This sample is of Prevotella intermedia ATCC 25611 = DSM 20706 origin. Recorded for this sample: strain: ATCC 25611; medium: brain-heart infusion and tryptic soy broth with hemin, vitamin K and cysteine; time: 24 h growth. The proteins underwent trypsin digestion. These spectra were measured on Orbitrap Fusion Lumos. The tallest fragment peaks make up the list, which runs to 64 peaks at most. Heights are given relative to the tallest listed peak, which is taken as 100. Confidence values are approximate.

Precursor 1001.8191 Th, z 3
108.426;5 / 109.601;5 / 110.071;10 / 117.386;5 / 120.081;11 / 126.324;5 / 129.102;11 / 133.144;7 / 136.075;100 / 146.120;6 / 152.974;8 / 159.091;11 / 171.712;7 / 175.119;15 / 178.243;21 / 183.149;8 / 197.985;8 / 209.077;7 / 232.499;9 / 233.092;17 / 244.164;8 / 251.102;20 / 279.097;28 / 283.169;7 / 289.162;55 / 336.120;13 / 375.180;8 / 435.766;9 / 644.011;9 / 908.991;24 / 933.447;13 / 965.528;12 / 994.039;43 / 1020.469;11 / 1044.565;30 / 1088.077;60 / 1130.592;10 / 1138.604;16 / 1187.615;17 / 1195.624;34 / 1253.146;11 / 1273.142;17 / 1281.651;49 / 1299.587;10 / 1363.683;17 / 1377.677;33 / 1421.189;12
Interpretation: YDYGDNTSTGLGLLRPFLSGSNALSDNR
Confidence in the match: 99%
Molecular formula: C129H199N37O46
Theoretical neutral mass: 3002.4370 Da
Precursor error: -0.5 ppm
Intensity explained: 70%
Bond coverage: 15 of 27
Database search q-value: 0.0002
Peptide ends: one end was not made by the enzyme
Peak labels: 120.081 immonium F; 136.075 immonium Y; 175.119 y1; 251.102 a2; 279.097 b2; 289.162 y2; 336.120 internal DYG; 908.991 y17^2; 933.447 y9; 965.528 y18^2; 994.039 y19^2; 1020.469 y10; 1044.565 y20^2; 1088.077 y21^2; 1138.604 y22^2; 1195.624 y23^2; 1253.146 y24^2; 1273.142 y25-NH3^2; 1281.651 y25^2; 1377.677 y13